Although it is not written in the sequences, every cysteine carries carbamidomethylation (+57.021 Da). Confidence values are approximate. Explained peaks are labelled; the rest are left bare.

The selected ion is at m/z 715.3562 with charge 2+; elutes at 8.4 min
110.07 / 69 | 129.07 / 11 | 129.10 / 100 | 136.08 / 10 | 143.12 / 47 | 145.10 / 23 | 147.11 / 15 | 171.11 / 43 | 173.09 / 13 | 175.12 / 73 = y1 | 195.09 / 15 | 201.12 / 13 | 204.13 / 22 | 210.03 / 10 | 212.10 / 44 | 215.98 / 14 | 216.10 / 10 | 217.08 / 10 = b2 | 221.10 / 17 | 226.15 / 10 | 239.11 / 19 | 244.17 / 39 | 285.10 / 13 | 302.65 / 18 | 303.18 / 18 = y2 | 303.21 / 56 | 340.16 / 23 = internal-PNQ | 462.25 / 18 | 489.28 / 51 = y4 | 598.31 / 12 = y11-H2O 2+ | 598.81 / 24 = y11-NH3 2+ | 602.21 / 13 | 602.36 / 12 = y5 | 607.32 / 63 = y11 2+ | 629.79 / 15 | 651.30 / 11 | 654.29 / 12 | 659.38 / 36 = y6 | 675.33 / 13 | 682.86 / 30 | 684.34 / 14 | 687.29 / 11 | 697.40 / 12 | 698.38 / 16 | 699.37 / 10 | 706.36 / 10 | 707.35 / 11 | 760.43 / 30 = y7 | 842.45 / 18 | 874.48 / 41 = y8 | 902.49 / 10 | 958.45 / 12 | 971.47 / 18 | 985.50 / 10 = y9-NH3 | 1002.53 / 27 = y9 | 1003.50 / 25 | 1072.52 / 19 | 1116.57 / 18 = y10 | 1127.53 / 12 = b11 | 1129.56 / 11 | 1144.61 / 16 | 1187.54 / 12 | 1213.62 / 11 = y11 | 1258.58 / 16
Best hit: TDPNQNTGISVQR
Match probability: 99%
PTMs: none
Mass error: +1.5 ppm
Matched intensity: 32%
Bond coverage: 10 of 12
Source protein: Pectinesterase (LOC100831935, I1HEX8)
Residues: 433-445
Taxon: Brachypodium distachyon
Observed mass: 1428.698 Da
Stretches of unproven order: T1-D2, S10-V11

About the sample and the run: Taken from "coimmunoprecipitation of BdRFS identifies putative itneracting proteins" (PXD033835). Sample species: Brachypodium distachyon. Recorded for this sample: material: leaf; health: healthy; extract: co-immunoprecipitation eluate, in-gel trypsin digest. Cleaved with trypsin. For these measurements the instrument was Q Exactive HF and fragmentation was done by HCD.